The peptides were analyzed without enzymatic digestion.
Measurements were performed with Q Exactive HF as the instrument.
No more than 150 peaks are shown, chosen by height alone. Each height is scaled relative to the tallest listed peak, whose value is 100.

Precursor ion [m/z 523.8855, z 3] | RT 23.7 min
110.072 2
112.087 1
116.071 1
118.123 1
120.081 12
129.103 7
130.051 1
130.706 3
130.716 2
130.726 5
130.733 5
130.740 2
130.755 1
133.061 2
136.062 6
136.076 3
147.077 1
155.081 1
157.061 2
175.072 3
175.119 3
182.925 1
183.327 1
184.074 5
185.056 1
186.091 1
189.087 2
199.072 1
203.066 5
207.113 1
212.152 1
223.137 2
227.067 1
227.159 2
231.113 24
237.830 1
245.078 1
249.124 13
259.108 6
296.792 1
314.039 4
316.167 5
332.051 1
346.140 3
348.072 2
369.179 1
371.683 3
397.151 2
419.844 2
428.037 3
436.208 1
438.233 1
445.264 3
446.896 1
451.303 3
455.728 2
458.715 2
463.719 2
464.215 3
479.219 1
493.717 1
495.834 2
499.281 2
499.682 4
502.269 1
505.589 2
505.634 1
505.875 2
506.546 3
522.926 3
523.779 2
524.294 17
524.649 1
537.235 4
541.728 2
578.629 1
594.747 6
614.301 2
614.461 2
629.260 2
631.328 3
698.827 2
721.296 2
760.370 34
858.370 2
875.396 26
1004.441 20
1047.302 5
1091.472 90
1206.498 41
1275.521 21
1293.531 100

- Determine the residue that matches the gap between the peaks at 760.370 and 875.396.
  The match is aspartate (D): gap 115.026, residue mass 115.027.

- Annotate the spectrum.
  175.119 y1 | 445.264 y4 | 223.137 y4^2 | 631.328 y6 | 316.167 y6^2 | 760.370 y7 | 875.396 y8 | 1004.441 y9 | 1091.472 y10 | 1206.498 y11 | 1293.531 y12 | 614.301 y6-NH3 | 371.683 y7-H2O^2 | 858.370 y8-NH3 | 493.717 y9-H2O^2 | 537.235 y10-H2O^2 | 594.747 y11-H2O^2 | 1275.521 y12-H2O | 259.108 b2-H2O | 346.140 b3-H2O | 249.124 a2 | 175.072 internal SD-CO | 185.056 internal SD-H2O | 203.066 internal SD | 227.067 internal ED-H2O | 245.078 internal ED | 112.087 immonium R-NH3 | 120.081 immonium F

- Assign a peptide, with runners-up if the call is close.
  EFSDSEDEGEGGRR, 0.99

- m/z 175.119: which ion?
  m/z 175.119 is y1: the last residue (R), charge 1+.

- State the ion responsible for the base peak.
  The ion y12 accounts for m/z 1293.531: the last 12 residues (SDSEDEGEGGRR), charge 1+.

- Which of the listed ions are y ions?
  y1, y4, y6, y7, y8, y9, y10, y11 and y12.

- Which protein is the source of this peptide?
  Histone deacetylase 2 (HDAC2, Q92769), residues 420 to 433.